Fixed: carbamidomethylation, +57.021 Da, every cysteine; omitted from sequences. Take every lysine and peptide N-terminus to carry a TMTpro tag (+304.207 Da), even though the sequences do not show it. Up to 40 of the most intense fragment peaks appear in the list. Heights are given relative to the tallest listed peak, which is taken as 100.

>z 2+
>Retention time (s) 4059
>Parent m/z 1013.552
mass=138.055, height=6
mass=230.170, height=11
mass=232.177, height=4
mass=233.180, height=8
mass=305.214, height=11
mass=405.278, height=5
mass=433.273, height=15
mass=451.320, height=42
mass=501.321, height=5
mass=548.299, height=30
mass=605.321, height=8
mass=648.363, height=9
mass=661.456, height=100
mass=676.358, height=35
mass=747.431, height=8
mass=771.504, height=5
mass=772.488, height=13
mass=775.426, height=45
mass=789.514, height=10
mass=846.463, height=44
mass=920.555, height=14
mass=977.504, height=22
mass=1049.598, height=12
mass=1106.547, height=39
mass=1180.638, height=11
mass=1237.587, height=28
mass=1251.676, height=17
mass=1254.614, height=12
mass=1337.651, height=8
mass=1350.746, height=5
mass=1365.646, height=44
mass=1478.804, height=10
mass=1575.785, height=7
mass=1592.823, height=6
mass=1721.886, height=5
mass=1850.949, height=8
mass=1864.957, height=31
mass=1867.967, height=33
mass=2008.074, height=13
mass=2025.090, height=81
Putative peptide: QDGAVAMEMQPLK
Probability correct: 0.99
PTMs: only the fixed ones
Molecular formula: C75[13C]14H150N18[15N]4O26S2
Explained intensity: 73%
Backbone bonds with an ion: 11 of 12
Measured neutral mass: 2025.089 Da
Order not shown by the fragments: P11-L12
Assigned peaks: 305.214 is whole tag; 405.278 is a1; 433.273 is b1; 451.320 is y1; 548.299 is b2; 605.321 is b3; 648.363 is a4; 661.456 is y3; 676.358 is b4; 747.431 is a5; 771.504 is y4-H2O; 772.488 is y4-NH3; 775.426 is b5; 789.514 is y4; 846.463 is b6; 920.555 is y5; 977.504 is b7; 1049.598 is y6; 1106.547 is b8; 1180.638 is y7; 1237.587 is b9; 1251.676 is y8; 1337.651 is a10; 1350.746 is y9; 1365.646 is b10; 1478.804 is y11; 1575.785 is b12

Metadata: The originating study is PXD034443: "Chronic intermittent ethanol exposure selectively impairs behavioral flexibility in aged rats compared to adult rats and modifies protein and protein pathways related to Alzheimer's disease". Source organism: Rattus norvegicus. Sample conditions: material: hippocampus; time: aged (70 weeks old at start); tmt mix: ethanol gavage and water gavage rats; fraction: 24. Enzyme: trypsin. Spectrometer: Q Exactive HF.